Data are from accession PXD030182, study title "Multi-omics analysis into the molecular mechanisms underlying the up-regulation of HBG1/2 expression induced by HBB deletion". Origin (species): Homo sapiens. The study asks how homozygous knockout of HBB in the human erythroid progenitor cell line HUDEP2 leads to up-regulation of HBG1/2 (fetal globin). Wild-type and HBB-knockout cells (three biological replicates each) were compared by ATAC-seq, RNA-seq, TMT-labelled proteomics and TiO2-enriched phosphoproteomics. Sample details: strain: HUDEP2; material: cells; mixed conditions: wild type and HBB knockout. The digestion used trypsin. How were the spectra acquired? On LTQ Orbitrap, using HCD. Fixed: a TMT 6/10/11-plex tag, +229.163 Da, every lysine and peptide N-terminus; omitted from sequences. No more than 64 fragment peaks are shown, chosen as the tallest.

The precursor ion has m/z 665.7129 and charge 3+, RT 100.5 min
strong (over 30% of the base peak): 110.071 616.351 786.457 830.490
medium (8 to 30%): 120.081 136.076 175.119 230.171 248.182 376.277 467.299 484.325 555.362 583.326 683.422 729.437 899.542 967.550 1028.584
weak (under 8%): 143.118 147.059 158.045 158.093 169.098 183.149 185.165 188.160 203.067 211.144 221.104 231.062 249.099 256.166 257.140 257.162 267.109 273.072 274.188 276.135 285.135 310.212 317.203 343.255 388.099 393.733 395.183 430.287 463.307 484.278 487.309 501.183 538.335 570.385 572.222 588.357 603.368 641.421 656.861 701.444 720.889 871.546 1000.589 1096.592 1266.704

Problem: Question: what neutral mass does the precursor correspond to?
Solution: The m/z less the proton mass (1.00728), all multiplied by 3, is 1994.117 Da.

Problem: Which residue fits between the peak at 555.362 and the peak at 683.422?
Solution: Gap 128.060: glutamine (Q), residue mass 128.059.

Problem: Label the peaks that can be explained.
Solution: 175.119 -> y1 +R, 274.188 -> y2 +V, 484.325 -> y4 +PL, 555.362 -> y5 +A, 683.422 -> y6 +Q, 830.490 -> y7 +F, 967.550 -> y8 +H, 484.278 -> y8 2+, 1096.592 -> y9 +E, 1266.704 -> y11 +GL, 317.203 -> b1 +S, 430.287 -> b2 +L, 487.309 -> b3 +G, 616.351 -> b4 +E, 729.437 -> b5 +L, 786.457 -> b6 +G, 899.542 -> b7 +L, 1028.584 -> b8 +E, 583.326 -> b9 2+ +H, 656.861 -> b10 2+ +F, 720.889 -> b11 2+ +Q, 158.093 -> y1-NH3, 257.162 -> y2-NH3, 467.299 -> y4-NH3, 538.335 -> y5-NH3, 588.357 -> a4, 701.444 -> a5, 871.546 -> a7, 1000.589 -> a8, 169.098 -> internal AP, 183.149 -> internal PL-CO, 211.144 -> internal PL, 249.099 -> internal EH-H2O, 257.140 -> internal HF-CO, 267.109 -> internal EH, 276.135 -> internal FQ, 285.135 -> internal HF, 310.212 -> internal PLV, 110.071 -> imm(H), 120.081 -> imm(F), 230.171 -> intact tag

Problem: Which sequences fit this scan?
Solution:
* SLGELGLEHFQAPLVR | high